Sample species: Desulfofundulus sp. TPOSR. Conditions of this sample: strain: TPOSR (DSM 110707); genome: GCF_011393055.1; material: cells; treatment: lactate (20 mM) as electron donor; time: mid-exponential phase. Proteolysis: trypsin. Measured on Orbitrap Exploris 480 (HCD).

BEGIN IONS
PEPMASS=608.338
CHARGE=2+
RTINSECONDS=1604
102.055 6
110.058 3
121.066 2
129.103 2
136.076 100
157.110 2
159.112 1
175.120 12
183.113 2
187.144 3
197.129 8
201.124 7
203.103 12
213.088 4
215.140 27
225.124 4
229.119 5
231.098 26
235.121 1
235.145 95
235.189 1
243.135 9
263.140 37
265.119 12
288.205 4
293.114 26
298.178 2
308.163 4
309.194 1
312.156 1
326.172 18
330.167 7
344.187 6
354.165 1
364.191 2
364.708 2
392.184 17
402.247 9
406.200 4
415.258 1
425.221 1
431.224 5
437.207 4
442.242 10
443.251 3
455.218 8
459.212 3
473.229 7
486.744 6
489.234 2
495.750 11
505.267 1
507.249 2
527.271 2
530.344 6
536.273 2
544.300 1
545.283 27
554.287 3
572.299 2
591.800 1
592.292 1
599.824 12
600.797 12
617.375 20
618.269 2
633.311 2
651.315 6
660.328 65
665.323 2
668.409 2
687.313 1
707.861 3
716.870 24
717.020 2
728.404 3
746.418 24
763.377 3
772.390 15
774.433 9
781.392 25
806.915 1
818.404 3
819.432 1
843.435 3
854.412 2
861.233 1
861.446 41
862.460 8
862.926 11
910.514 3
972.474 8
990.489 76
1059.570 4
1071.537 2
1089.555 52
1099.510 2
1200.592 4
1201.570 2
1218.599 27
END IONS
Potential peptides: {"RGLDILNQMR": "strong"}
Chemical formula: C50H90N18O15S | Explained intensity: 5% | Backbone bonds with an ion: 5 of 9 | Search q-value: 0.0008 | Observed mass: 1214.661 Da | Residues whose order the peaks leave open: G2-D4, N7-Q8
Matched peaks:
175.120  y1 +R
774.433  y6
1059.570  y9 +GLD
442.242  b4
668.409  b6 +IL
910.514  b8 +NQ
157.110  y1-H2O
599.824  parent-NH3++
Apparently also in the isolation window: IYEISEVEDESKNLR/3 at m/z 608.64, with y2 288.205, y3 402.247, b3 406.200, y4 530.344, y5 617.375, y6 746.418, y7 861.446, y8 990.489, y9 1089.555, y10 1218.599